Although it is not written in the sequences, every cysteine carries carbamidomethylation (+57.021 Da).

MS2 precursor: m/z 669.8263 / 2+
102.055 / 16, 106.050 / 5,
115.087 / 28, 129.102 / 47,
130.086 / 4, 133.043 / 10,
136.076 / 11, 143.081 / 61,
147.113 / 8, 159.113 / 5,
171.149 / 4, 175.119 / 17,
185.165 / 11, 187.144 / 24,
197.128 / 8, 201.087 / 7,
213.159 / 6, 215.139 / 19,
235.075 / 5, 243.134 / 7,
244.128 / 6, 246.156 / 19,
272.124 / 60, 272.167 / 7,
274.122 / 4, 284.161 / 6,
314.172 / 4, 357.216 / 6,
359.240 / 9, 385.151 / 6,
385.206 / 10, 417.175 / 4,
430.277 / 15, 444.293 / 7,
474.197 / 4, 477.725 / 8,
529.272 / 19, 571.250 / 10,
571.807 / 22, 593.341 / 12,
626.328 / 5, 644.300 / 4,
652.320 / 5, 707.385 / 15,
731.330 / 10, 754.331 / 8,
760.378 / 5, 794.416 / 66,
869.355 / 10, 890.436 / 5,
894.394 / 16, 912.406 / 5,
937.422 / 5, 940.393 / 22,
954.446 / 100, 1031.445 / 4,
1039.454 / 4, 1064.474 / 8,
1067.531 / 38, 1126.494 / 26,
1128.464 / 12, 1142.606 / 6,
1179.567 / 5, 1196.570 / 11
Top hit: AAELCSNYAIAR
Reliability: near certain
Modified residues: only the fixed ones | Chemical formula: C56H91N17O19S | Explained intensity: 58% | Backbone bonds with an ion: 10 of 11
Annotation:
- 102.055: imm E
- 115.087: a(2)
- 133.043: imm C(cam)
- 136.076: imm Y
- 143.081: b(2)
- 175.119: y(1)
- 201.087: int(AE)
- 243.134: int(EL)
- 244.128: a(3)
- 246.156: y(2)
- 272.124: b(3)
- 274.122: int(LC)
- 314.172: int(AEL)
- 357.216: a(4)
- 359.240: y(3)
- 385.206: b(4)
- 430.277: y(4)
- 477.725: y(8)^2+
- 593.341: y(5)
- 707.385: y(6)
- 794.416: y(7)
- 937.422: y(8)-17
- 954.446: y(8)
- 1067.531: y(9)
- 1196.570: y(10)
Probably mixed in: TISVADYNAACR (2+, m/z 670.81): b(2) 215.139, y(6) 754.331, y(7) 869.355, y(8) 940.393, y(10) 1126.494

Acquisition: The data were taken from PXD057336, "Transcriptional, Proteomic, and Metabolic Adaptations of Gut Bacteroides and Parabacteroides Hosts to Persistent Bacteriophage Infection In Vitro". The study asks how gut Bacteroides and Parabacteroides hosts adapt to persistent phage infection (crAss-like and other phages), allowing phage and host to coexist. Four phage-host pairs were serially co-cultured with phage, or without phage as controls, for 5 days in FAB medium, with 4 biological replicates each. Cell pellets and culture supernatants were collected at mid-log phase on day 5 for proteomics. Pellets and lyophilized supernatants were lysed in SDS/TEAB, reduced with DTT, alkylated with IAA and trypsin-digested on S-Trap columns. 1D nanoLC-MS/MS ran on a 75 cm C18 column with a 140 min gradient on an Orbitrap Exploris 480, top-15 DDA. Digestion enzyme: trypsin. The fragmentation method was HCD, and the measurements were made on Orbitrap Exploris 480.